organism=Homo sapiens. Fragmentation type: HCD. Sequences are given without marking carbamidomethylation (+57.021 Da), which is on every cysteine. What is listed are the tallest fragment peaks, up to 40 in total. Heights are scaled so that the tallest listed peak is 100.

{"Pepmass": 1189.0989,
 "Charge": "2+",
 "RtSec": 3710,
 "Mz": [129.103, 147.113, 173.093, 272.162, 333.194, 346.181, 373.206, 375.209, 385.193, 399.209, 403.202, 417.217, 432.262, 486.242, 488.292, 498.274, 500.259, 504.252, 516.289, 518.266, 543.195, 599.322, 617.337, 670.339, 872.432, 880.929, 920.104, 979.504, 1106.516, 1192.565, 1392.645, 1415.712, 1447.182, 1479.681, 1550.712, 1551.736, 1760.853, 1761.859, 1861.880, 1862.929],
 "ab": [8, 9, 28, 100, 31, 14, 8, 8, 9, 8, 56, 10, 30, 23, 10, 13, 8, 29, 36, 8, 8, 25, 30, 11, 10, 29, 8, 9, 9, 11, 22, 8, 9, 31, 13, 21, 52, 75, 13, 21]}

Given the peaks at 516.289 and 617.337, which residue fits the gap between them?
The spacing of 101.048 matches threonine (T), whose residue mass is 101.048.

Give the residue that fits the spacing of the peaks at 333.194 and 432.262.
The gap comes to 99.068. The residue that fits is valine (V), residue mass 99.068.

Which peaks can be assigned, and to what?
147.113	y1 +K
333.194	y2 +W
432.262	y3 +V
1192.565	y10
1392.645	y12 +AE
1479.681	y13 +S
1550.712	y14 +A
1760.853	y16 +PL
880.929	y16^2+
1861.880	y17 +T
173.093	b2 +TA
272.162	b3 +V
403.202	b4 +M
516.289	b5 +I
617.337	b6 +T
129.103	y1-H2O
872.432	y16-NH3^2+
385.193	b4-H2O
498.274	b5-H2O
599.322	b6-H2O
375.209	a4
488.292	a5
346.181	internal MIT
1761.859	y16 M+1

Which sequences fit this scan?
- TAVMITPLASAETNEDMAVVWK 0.99

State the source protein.
KN motif and ankyrin repeat domain-containing protein 4 (KANK4, Q5T7N3), residues 860 to 881.